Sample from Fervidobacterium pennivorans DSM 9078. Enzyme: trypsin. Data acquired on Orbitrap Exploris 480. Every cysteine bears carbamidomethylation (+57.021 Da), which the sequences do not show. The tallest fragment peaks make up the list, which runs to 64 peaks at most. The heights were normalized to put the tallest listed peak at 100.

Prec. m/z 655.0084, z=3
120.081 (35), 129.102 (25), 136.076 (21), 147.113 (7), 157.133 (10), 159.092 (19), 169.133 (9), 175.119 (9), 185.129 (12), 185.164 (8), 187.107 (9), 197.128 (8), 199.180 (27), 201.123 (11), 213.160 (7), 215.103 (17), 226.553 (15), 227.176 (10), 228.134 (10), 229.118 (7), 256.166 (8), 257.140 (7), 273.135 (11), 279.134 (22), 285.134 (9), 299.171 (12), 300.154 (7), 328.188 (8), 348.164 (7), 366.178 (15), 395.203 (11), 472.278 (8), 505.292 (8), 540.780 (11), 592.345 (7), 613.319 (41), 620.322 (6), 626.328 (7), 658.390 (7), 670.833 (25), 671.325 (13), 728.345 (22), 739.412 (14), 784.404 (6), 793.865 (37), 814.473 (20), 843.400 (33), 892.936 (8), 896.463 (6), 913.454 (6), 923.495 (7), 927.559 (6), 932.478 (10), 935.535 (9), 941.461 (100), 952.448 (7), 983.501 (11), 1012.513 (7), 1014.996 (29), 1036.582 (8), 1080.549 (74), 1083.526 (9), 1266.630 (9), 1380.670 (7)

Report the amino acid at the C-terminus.
Lysine (K)

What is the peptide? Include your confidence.
VDIAALNWPSYLDAMRK 0.99

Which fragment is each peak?
- y9, 1080.549
- y1-H2O, 129.102
- imm Y, 136.076
- imm W, 159.092
- b2, 215.103
- int. ALN, 299.171
- y8, 983.501
- y9++, 540.780
- y16++, 932.478
- a2, 187.107
- y10, 1266.630
- b3, 328.188
- int. IAA, 256.166
- y4, 505.292
- y1, 147.113
- int. DIA, 300.154
- y11, 1380.670
- y5, 620.322
- y7, 896.463

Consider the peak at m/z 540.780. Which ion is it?
The ion y9++ gives the peak at m/z 540.780; it corresponds to the last 9 residues (PSYLDAMRK), charge 2+.